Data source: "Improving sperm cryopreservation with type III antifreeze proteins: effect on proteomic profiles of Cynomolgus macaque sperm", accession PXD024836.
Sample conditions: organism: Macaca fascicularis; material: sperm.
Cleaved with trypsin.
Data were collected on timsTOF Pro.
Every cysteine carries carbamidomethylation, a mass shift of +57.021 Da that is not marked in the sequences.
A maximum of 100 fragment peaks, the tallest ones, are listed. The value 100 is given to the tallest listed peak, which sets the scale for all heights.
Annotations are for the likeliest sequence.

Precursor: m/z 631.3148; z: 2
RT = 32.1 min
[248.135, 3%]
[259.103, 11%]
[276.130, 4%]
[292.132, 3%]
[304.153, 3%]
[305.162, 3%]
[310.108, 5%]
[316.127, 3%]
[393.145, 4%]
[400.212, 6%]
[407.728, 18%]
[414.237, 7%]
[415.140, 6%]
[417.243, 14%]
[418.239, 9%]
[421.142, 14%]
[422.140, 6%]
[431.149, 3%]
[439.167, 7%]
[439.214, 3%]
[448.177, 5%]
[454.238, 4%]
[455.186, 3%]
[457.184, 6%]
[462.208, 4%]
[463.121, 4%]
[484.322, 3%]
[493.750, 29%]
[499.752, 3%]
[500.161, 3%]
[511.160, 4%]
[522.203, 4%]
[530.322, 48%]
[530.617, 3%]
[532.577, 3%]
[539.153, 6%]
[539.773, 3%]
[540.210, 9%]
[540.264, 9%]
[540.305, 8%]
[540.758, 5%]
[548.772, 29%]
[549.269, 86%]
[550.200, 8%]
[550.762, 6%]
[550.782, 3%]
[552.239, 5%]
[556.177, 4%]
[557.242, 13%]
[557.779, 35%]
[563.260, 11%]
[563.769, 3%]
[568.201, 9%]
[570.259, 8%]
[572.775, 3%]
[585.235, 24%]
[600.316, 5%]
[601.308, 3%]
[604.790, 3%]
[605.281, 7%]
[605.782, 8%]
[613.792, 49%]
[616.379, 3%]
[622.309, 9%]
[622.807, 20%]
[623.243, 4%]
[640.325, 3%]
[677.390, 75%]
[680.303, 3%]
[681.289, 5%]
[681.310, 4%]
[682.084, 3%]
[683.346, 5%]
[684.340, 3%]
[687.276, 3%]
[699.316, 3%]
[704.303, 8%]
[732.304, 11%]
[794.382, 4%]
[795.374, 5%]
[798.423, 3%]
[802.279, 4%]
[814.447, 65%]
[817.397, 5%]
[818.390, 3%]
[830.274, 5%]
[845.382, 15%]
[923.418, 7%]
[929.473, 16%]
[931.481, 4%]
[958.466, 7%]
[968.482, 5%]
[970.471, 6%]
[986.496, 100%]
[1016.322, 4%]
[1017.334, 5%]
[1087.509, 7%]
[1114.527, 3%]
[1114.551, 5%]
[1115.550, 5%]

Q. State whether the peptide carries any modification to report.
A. No, there is none to report.

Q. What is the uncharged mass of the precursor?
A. Mass (neutral) 1260.615 Da, computed as (m/z − 1.00728) × 2.

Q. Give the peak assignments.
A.
y3 417.243
y4 530.322
y5 677.390
y6 814.447
y6++ 407.728
y7 929.473
y8 986.496
y8++ 493.750
y9 1114.551
y9++ 557.779
b2 276.130
b4 448.177
b5 585.235
b6 732.304
b7 845.382
b8 958.466
b9 1087.509
y3-NH3 400.212
y8-H2O 968.482
y9-H2O++ 548.772
y9-NH3++ 549.269
b2-NH3 259.103
b3-NH3 316.127
b4-NH3 431.149
a2 248.135
a5 557.242
a6 704.303
prec-H2O++ 622.309
int(GDH) 310.108
y9 isotope 1115.550

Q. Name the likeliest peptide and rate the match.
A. FQGDHFLLER
Probability correct: 99%
Other candidates: none